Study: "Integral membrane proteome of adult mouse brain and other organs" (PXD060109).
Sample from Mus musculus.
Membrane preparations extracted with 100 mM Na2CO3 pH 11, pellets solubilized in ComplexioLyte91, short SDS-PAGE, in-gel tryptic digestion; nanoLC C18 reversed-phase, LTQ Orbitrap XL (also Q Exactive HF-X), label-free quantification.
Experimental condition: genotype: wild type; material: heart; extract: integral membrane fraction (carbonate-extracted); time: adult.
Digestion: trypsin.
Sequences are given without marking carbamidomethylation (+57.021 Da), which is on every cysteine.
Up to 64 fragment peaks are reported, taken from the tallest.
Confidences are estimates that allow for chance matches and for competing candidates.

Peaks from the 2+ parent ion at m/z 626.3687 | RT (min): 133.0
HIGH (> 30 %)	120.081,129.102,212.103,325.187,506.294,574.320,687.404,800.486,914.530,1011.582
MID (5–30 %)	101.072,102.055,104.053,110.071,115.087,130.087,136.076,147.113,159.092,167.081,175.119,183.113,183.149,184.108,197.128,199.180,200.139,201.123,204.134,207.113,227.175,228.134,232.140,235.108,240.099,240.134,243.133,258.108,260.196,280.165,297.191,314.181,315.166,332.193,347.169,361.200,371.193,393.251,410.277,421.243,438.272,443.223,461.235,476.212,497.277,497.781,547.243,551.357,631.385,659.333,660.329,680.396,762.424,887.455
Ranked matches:
- [Formyl]-IVPNILLEQGK 85%
Chemical formula: C57H98N14O17 | Calculated monoisotopic mass: 1250.7234 Da | Share of listed intensity explained: 55% | Backbone bonds with an ion: 9 of 10 | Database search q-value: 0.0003 | Protein match: Citrate synthase, mitochondrial (Cs, Q9CZU6) | Location: 383-393 | Protein's organism: Mus musculus | Order taken from the database: I1-V2
Interpreted peaks:
147.11 → y1 +K
204.13 → y2 +G
332.19 → y3 +Q
461.24 → y4 +E
574.32 → y5 +L
687.40 → y6 +L
800.49 → y7 +I
914.53 → y8 +N
1011.58 → y9 +P
506.29 → y9++
129.10 → y1-H2O
130.09 → y1-NH3
314.18 → y3-H2O
315.17 → y3-NH3
443.22 → y4-H2O
497.78 → y9-NH3++
325.19 → int. PNI
371.19 → int. LEQ
438.27 → int. PNIL
551.36 → int. PNILL
680.40 → int. PNILLE
101.07 → imm Q
102.06 → imm E